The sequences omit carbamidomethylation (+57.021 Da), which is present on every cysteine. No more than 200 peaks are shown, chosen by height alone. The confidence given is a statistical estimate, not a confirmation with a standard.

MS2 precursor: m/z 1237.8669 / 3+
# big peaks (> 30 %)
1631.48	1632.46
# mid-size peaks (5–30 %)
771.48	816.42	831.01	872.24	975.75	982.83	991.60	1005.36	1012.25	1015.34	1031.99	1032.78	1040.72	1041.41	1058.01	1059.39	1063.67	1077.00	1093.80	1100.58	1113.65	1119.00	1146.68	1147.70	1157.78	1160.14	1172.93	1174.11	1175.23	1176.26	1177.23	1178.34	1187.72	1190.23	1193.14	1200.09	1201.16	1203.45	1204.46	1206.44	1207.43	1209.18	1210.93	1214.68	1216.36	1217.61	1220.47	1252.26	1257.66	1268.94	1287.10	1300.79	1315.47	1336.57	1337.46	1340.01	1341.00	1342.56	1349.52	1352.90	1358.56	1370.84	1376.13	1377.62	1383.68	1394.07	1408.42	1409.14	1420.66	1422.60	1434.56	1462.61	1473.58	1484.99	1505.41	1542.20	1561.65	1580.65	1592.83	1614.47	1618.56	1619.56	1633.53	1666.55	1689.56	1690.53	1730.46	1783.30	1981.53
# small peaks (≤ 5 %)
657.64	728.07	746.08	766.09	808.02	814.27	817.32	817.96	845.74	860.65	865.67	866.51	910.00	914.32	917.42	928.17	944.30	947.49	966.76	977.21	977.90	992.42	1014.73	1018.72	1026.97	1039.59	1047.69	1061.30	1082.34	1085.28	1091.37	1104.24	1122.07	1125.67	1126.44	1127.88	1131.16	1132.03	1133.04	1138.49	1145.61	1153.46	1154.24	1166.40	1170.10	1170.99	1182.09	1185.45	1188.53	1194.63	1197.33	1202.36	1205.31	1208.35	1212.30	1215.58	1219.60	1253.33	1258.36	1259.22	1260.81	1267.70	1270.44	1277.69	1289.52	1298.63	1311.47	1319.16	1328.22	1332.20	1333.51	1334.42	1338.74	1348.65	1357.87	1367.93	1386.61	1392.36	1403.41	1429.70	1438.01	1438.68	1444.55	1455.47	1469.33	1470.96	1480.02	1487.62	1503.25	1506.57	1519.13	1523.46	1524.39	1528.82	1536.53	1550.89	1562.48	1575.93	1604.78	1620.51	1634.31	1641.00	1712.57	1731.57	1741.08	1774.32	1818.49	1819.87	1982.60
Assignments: y7 at 872.24; y14 at 1631.48; y14 2+ at 816.42; y15 at 1730.46; b8 at 977.21; b11 at 1392.36; b12 at 1505.41; b13 at 1618.56; b14 at 1689.56; b16 2+ at 991.60; b17 2+ at 1040.72; b19 2+ at 1146.68; b20 2+ at 1190.23; b27 2+ at 1592.83; b28 2+ at 1666.55; y11-H2O at 1315.47; y14-NH3 at 1614.47; b24 2+ or y12 at 1420.66; b12 isotope at 1506.57; b13 isotope at 1619.56; y14 isotope at 1632.46; y15 isotope at 1731.57
Plausible peptides:
1. MSLDDWQTHYDILAEYVPNSCDGETDQFSFK, probability 0.99
Mods: only the fixed ones; Molecular formula: C163H231N39O57S2; Calculated monoisotopic mass: 3710.5817 Da; Mass error: -0.8 ppm; Share of listed intensity explained: 28%; Backbone bonds with an ion: 12 of 30

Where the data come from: The proteins were cleaved with trypsin. Fragmentation type: CID. Fragment tolerance: 0.5 m/z.